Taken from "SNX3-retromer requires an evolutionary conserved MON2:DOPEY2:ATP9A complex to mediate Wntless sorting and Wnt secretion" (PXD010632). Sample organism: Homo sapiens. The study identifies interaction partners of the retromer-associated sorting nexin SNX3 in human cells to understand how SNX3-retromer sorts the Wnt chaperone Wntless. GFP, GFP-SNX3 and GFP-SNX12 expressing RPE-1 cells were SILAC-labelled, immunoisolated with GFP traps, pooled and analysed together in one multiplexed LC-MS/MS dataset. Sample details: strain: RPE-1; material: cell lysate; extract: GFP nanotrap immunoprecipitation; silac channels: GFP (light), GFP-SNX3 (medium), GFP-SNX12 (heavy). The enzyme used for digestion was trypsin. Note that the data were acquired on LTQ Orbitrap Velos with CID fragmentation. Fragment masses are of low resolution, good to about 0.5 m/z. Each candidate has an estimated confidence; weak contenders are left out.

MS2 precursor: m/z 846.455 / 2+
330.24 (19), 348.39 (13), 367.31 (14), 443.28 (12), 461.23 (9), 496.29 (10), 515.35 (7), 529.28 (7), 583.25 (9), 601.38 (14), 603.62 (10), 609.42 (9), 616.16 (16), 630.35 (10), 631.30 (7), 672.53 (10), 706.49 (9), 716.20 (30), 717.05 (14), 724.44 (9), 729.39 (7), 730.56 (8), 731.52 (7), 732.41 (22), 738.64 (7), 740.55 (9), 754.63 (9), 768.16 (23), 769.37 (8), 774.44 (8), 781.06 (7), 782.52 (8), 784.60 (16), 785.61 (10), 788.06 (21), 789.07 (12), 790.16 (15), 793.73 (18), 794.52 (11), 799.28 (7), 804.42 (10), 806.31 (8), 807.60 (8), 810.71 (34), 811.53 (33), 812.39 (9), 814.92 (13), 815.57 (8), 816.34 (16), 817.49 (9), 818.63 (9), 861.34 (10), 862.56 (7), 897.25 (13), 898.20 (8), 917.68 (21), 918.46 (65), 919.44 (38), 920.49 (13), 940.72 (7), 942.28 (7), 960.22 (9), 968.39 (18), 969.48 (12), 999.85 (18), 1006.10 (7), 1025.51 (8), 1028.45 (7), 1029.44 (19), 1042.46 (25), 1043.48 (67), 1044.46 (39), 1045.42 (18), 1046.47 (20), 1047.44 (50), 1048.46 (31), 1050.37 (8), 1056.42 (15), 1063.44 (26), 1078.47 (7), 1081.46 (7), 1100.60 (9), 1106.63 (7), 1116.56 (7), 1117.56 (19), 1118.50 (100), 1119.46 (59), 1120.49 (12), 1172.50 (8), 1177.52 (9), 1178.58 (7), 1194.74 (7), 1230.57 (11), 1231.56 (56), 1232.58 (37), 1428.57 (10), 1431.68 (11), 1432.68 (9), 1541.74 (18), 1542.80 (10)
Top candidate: IFSIIAEGEMHEAIK[+4.0251] [firm, 99%]
Chemical formula: C76H118[2H]4N18O23S; Explained intensity: 39%; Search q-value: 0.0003; Protein: Importin-5 (IPO5, O00410); Residues: 1038-1052; Protein's organism: Homo sapiens; Observed mass: 1690.895 Da; Residues whose order the peaks leave open: S3-I4, H11-A13
Identified fragments: 330.24 [b3-H2O+], 443.28 [b4-H2O+], 461.23 [b4+], 515.35 [y9-H2O++], 601.38 [y5+], 732.41 [y6+], 774.44 [b7+], 781.06 [y14-H2O++], 790.16 [y14++], 861.34 [y7+], 918.46 [y8+], 919.44 [y8+ isotope], 1029.44 [y9-H2O+], 1047.44 [y9+], 1048.46 [y9+ isotope], 1118.50 [y10+], 1119.46 [y10+ isotope], 1231.56 [y11+], 1232.58 [y11+ isotope], 1428.57 [b13+], 1431.68 [y13+], 1432.68 [y13+ isotope], 1541.74 [b14+], 1542.80 [b14+ isotope]